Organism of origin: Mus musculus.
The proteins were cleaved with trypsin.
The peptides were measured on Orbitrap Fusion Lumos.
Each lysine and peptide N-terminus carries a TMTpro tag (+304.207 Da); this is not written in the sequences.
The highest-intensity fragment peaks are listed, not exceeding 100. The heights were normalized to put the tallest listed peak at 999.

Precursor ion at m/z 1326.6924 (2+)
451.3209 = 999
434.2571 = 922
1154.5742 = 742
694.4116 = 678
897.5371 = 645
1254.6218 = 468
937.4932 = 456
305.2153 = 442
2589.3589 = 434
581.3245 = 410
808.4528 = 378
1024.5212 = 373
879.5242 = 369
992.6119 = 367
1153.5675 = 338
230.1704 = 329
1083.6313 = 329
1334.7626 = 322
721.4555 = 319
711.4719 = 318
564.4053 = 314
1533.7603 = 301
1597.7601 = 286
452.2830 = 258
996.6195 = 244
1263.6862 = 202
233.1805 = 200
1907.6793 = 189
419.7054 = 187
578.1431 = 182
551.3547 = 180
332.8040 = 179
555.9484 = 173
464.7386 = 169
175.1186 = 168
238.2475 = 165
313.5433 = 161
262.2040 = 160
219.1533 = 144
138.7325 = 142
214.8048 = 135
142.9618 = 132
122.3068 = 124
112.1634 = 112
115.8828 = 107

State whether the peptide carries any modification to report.
Yes. Modification entry: oxidation on M10.

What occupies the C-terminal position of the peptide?
Lysine (K).

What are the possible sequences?
EFLNESETPM[Oxidation]ASVGEFLK (secure, 99%)

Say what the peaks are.
451.3209: y1; 564.4053: y2; 711.4719: y3; 897.5371: y5; 1083.6313: y7; 434.2571: b1; 581.3245: b2; 694.4116: b3; 808.4528: b4; 937.4932: b5; 1024.5212: b6; 1153.5675: b7; 1254.6218: b8; 879.5242: y5-H2O; 1334.7626: y10-CH4SO; 305.2153: intact tag

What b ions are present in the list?
b1, b2, b3, b4, b5, b6, b7 and b8.

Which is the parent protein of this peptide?
Peroxisomal N(1)-acetyl-spermine/spermidine oxidase (Paox, Q8C0L6), residues 135 to 152.

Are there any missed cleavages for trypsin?
No missed sites.